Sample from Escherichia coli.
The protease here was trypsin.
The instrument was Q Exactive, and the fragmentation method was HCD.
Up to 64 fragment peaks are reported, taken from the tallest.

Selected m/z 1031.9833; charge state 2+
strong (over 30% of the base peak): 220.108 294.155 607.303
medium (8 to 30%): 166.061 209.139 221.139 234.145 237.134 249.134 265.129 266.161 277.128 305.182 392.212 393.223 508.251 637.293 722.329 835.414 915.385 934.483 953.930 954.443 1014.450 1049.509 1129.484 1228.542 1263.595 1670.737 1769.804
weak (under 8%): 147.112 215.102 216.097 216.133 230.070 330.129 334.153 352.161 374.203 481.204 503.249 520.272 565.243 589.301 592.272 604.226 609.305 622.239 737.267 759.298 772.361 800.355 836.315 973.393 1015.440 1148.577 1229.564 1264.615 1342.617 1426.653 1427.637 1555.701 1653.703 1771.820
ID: [Carbamidomethyl]-VHVDEYDVDVIDSQSASK, likely or VH[Carbamidomethyl]VDEYDVDVIDSQSASK, long shot
Localization is not certain.
Protein: Alkyl hydroperoxide reductase subunit F (ahpF, P35340); Protein's organism: Escherichia coli; Observed mass: 2061.952 Da
Annotation for the first candidate: 147.112 = y1, 209.139 = internal HV-CO, 215.102 = internal VD, 216.097 = internal SQ, 216.133 = y2-H2O, 234.145 = y2, 237.134 = internal HV, 266.161 = a2, 294.155 = b2, 305.182 = y3, 330.129 = internal DVD, 352.161 = internal HVD, 374.203 = y4-H2O, 392.212 = y4, 393.223 = b3, 481.204 = internal HVDE, 503.249 = y5-NH3, 508.251 = b4, 520.272 = y5, 565.243 = b9++, 607.303 = y6, 637.293 = b5, 722.329 = y7, 772.361 = a6, 800.355 = b6, 835.414 = y8, 915.385 = b7, 934.483 = y9, 953.930 = y17++, 1014.450 = b8, 1049.509 = y10, 1129.484 = b9, 1148.577 = y11, 1228.542 = b10, 1263.595 = y12, 1555.701 = y14, 1653.703 = y15-NH3, 1670.737 = y15, 1769.804 = y16